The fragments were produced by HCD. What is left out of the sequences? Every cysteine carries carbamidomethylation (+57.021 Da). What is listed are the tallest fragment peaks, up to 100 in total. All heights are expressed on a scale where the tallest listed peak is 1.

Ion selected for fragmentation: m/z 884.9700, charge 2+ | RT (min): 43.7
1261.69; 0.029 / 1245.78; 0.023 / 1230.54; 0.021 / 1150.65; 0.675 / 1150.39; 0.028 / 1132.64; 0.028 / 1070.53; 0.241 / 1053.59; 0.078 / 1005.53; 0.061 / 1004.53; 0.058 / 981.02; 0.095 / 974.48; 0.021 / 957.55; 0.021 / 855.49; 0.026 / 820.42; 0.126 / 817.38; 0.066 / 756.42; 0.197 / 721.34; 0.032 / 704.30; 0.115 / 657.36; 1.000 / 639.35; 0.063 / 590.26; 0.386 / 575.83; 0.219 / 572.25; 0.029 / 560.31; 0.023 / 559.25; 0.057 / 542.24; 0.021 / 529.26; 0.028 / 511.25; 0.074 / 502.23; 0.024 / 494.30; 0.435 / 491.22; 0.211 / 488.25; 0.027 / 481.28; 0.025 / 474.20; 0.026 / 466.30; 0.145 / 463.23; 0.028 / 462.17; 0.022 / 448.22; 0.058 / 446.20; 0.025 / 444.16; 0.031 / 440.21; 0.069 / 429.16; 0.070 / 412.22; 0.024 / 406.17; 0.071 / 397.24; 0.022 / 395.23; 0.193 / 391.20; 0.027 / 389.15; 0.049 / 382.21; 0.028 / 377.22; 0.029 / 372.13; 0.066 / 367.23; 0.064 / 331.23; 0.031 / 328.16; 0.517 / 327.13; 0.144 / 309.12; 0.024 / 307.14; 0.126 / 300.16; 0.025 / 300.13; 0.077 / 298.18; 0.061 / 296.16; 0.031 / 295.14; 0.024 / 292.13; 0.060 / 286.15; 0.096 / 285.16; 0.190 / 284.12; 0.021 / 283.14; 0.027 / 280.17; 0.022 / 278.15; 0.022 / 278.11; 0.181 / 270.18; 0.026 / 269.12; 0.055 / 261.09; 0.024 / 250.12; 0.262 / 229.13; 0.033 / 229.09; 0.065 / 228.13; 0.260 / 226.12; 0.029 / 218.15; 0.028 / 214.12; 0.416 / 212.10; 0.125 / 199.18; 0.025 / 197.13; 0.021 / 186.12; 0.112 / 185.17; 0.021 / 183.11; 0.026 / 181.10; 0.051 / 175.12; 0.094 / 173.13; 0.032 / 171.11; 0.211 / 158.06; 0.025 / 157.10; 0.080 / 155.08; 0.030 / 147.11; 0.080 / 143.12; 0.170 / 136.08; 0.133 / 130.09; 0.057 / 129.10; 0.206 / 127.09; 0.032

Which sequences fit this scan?
- [+43.0058]-GINYQPPTVVPGGDLAK | probable, 90%

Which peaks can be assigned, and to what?
* 147.11 = y1
* 218.15 = y2
* 331.23 = y3
* 560.31 = y6
* 657.36 = y7
* 756.42 = y8
* 855.49 = y9
* 1053.59 = y11
* 1150.65 = y12
* 575.83 = y12^2
* 214.12 = b2
* 328.16 = b3
* 491.22 = b4
* 129.10 = y1-H2O
* 130.09 = y1-NH3
* 639.35 = y7-H2O
* 1132.64 = y12-H2O
* 474.20 = b4-NH3
* 186.12 = a2
* 300.16 = a3
* 463.23 = a4
* 212.10 = int. PGG
* 280.17 = int. PTV-H2O
* 296.16 = int. PPT
* 298.18 = int. PTV
* 327.13 = int. PGGD
* 391.20 = int. INY
* 395.23 = int. PPTV
* 397.24 = int. PTVV
* 406.17 = int. NYQ
* 440.21 = int. PGGDL
* 494.30 = int. PPTVV
* 511.25 = int. PGGDLA
* 136.08 = imm Y